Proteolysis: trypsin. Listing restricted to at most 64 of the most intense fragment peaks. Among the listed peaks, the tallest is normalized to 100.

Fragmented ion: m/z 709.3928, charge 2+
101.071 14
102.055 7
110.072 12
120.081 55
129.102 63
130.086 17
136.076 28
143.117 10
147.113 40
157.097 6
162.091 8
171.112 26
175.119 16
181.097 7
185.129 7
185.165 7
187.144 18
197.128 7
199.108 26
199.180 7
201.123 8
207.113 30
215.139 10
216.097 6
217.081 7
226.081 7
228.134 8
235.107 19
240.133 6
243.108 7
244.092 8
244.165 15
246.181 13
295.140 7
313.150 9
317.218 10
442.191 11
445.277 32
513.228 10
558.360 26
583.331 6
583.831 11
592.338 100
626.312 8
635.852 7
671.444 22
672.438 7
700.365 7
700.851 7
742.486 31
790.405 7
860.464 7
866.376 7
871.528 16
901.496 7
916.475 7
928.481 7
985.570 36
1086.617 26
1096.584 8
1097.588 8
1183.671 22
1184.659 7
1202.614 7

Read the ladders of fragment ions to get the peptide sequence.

Precursor: m/z 709.3928; charge: 2+; neutral mass: 1416.771 Da.

We read the y series from the C-terminus, starting from water plus a proton (19.018):
y1 147.113: +128.095 = K
y2 246.181: +99.068 = V
y3 317.218: +71.037 = A
y? 445.277: +128.059 = a gap that may be Q, or A + G (this step gives no order)
y? 558.360: +113.083 = L/I
y? 671.444: +113.084 = L/I
y? 742.486: +71.042 = A
y? 871.528: +129.042 = E
y? 985.570: +114.042 = N
y? 1086.617: +101.047 = T
y? 1183.671: +97.054 = P
Beyond the last y ion, up to the whole peptide (MH+): 234.11 = a gap that may be A + Y, or F + S, or H + P (this step gives no order)

Reading, N- to C-terminus: [gap 234.11]PTNEALL[gap 128.059]AVK (unresolved stretches are given as masses). Leu and Ile weigh the same, so both are written L.

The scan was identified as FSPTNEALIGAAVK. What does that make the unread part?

234.11 = FS (calculated 234.100)
128.059 = GA (calculated 128.059)
The whole peptide comes to 1416.761 Da, against 1416.771 measured.

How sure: 90%
Annotated peaks:
102.055 imm(E)
120.081 imm(F)
129.102 y(1)-H2O
130.086 y(1)-NH3
143.117 int. IG-CO
147.113 y(1)
171.112 int. IG
181.097 int. PT-H2O
185.129 int. AL
199.108 int. PT
207.113 a(2)
216.097 int. TN
226.081 int. NE-H2O
235.107 b(2)
244.092 int. NE
246.181 y(2)
295.140 int. PTN-H2O
313.150 int. PTN
317.218 y(3)
442.191 int. PTNE
445.277 y(5)
513.228 int. PTNEA
558.360 y(6)
583.331 y(12)-H2O++
583.831 y(12)-NH3++
592.338 y(12)++
626.312 int. PTNEAL
635.852 y(13)++
671.444 y(7)
742.486 y(8)
871.528 y(9)
985.570 y(10)
1086.617 y(11)
1183.671 y(12)